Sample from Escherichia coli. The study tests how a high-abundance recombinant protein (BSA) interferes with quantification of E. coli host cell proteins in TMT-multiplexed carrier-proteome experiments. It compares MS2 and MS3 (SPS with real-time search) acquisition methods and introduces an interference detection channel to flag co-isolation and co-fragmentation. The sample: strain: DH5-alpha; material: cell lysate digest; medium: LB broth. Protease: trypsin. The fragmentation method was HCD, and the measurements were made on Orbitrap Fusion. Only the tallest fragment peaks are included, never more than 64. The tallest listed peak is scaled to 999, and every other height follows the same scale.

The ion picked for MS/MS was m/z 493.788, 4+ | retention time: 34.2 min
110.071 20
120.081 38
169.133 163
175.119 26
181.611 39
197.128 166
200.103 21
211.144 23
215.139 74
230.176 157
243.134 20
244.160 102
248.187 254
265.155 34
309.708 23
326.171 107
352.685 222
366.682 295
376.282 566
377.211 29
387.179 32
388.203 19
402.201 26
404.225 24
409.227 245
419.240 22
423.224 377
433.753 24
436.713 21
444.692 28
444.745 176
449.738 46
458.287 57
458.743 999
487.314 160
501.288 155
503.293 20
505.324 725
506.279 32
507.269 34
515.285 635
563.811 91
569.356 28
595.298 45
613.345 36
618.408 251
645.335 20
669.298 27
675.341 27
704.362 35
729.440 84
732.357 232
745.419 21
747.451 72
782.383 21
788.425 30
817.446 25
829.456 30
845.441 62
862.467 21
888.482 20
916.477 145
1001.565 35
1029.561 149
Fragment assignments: 376.282 (y1+ +K(tmt)), 505.324 (y2+ +E), 618.408 (y3+ +I), 309.708 (y3++), 747.451 (y4+ +E), 595.298 (b3+ +(tmt)-YSD), 732.357 (b4+ +H), 366.682 (b4++), 845.441 (b5+ +I), 423.224 (b5++), 916.477 (b6+ +A), 458.743 (b6++), 1029.561 (b7+ +L), 515.285 (b7++), 563.811 (b8++ +P), 613.345 (b9++ +V), 487.314 (y2-H2O+), 244.160 (y2-H2O++), 729.440 (y4-H2O+), 449.738 (b6-H2O++), 506.279 (b7-H2O++), 704.362 (a4+), 817.446 (a5+), 888.482 (a6+), 1001.565 (a7+), 169.133 (internal PV-CO), 197.128 (internal PV), 211.144 (internal LP), 215.139 (internal EI-CO), 243.134 (internal EI), 326.171 (internal PVE), 110.071 (H immonium)
Peptide call: (tmt)-YSDHIALPVEIEK(tmt), near certain
Matched intensity: 75%
Backbone bonds with an ion: 10 of 12
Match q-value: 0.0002
Source protein: Chaperone protein HtpG (htpG, P0A6Z5)
Protein positions: 200-212
Neutral mass: 1971.123 Da
Residues the ladder does not order: Y1-D3